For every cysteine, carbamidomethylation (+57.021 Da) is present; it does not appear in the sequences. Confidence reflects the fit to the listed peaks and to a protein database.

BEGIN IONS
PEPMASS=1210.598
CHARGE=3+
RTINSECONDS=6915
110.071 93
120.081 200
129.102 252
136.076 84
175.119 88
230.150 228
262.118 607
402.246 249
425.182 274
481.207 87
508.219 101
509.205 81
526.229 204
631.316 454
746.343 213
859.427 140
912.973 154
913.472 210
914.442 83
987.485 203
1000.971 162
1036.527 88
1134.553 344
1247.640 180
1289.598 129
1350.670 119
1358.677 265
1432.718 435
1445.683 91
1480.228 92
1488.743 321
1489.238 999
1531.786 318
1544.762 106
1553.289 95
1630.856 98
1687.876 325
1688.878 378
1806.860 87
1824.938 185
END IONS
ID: FNYTKPYPNFEASFVHGVVGQLFQIDNDNIR
P(correct): 99%
Backbone bonds with an ion: 18 of 30
Neutral mass: 3628.772 Da
Termini: one end was not made by the enzyme
Assigned peaks: 110.071 -> imm. H, 120.081 -> imm. F, 136.076 -> imm. Y, 175.119 -> y1+, 230.150 -> internal TK, 262.118 -> b2+, 402.246 -> y3+, 425.182 -> b3+, 508.219 -> b4-H2O+, 509.205 -> b4-NH3+, 526.229 -> b4+, 631.316 -> y5+, 746.343 -> y6+, 859.427 -> y7+, 912.973 -> y16++, 913.472 -> y16++ M+1, 914.442 -> b7+, 987.485 -> y8+, 1134.553 -> y9+, 1247.640 -> y10+, 1358.677 -> y24++, 1432.718 -> y12+, 1480.228 -> y26-NH3++, 1488.743 -> y26++, 1489.238 -> y26++ M+1, 1531.786 -> y13+, 1630.856 -> y14+, 1687.876 -> y15+, 1688.878 -> y15+ M+1, 1824.938 -> y16+

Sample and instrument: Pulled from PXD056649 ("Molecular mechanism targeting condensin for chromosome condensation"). Species sampled: Saccharomyces cerevisiae. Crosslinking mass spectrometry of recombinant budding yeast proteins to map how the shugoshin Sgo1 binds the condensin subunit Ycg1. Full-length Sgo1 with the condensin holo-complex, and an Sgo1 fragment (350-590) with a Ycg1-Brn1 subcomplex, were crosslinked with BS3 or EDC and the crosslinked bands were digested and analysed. Sample conditions: material: recombinant full-length Sgo1 with condensin holo-complex; treatment: BS3 crosslinking; extract: gel band, GluC then trypsin digest. Proteolysis: trypsin. The data come from Orbitrap Fusion Lumos.